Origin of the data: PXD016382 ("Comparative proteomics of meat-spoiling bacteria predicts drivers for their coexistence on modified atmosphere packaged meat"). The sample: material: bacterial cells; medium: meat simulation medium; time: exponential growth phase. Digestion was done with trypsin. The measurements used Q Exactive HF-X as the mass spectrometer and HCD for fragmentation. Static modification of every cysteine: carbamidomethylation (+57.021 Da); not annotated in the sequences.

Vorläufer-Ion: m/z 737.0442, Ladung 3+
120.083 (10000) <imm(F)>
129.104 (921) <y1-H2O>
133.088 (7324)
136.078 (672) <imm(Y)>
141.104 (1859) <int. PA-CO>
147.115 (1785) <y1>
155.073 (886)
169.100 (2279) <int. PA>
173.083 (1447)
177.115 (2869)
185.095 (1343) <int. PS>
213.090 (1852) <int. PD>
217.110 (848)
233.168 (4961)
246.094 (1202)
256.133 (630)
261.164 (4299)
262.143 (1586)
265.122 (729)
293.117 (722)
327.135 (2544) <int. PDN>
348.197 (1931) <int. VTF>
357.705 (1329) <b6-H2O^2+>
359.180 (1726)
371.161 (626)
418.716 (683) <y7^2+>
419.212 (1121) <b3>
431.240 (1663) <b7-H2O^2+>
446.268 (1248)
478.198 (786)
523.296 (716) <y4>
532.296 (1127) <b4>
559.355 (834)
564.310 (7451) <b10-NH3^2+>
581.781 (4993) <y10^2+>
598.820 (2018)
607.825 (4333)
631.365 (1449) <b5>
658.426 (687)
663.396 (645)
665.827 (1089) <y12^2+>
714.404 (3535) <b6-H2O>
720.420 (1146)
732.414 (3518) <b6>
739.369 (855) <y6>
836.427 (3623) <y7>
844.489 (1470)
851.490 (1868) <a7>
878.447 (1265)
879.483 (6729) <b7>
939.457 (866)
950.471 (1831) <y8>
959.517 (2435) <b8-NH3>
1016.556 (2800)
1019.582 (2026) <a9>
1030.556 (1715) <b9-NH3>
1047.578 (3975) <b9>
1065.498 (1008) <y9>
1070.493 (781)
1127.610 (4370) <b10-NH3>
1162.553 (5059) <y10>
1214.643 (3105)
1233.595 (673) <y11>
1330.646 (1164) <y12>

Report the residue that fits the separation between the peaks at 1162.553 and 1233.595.
Here the gap is 71.042, a match for alanine (A) with its residue mass of 71.037.

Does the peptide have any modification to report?
Modifications to report: none.

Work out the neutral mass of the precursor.
It is 2208.111 Da, since (m/z − 1.00728) × 3 gives that value.

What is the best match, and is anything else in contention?
RFDIVTFPAPDNPSENYVK [99%]

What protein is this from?
Signal peptidase I (lepB, A0A2R8A1E7, Carnobacterium divergens), residues 74 to 92.

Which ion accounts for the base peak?
It is imm(F) at m/z 120.083: the immonium ion of phenylalanine.

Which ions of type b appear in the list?
b3, b4, b5, b6, b7 and b9.

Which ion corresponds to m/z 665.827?
Ion y12^2+ is the peak at m/z 665.827: the last 12 residues (PAPDNPSENYVK), charge 2+.